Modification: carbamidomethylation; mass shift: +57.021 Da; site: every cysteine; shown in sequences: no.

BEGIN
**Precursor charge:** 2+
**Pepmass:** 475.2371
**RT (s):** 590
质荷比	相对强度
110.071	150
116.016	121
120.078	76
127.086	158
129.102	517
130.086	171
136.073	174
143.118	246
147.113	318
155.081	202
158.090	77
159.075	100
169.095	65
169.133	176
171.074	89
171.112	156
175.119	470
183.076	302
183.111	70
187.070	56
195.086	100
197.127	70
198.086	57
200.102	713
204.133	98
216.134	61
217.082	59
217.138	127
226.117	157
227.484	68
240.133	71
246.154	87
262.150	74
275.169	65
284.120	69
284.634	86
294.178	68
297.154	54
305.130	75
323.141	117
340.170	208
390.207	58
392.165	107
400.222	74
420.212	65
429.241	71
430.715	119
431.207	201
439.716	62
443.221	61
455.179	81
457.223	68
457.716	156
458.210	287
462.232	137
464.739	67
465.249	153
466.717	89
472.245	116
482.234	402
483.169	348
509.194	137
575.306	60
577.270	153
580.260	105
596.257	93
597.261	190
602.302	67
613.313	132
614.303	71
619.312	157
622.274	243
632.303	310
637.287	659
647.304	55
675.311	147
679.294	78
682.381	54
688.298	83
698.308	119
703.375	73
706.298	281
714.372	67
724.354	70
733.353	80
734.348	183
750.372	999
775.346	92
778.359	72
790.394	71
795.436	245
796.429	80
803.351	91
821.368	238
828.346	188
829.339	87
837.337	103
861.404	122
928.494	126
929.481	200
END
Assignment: AQLGGPEAGK with a sodium ion in place of a proton (+21.982 Da); the site is not settled
How sure: 90%
Not ruled out: n/a
Protein: Heat shock protein beta-1 (HSPB1, Q3T149)
Location: 185-194
Organism: Bos taurus
Ion assignments: y1 (147.113), y2 (204.133), y3 (275.169), y6 (580.260), y7 (637.287), y8 (750.372), y9^2 (439.716), b2 (200.102), b7 (675.311), b9 (803.351), y1-H2O (129.102), y1-NH3 (130.086), y8-NH3 (733.353), y9-NH3 (861.404), y9-H2O^2 (430.715), y9-NH3^2 (431.207), b2-NH3 (183.076), a7 (647.304), precursor-NH3^2 (466.717)

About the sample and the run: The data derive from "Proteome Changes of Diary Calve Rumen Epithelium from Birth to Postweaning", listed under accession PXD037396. The sample under study is from Bos taurus. Enzyme used for proteolysis: trypsin. Instrument used: Q Exactive HF. Fragmentation used: HCD.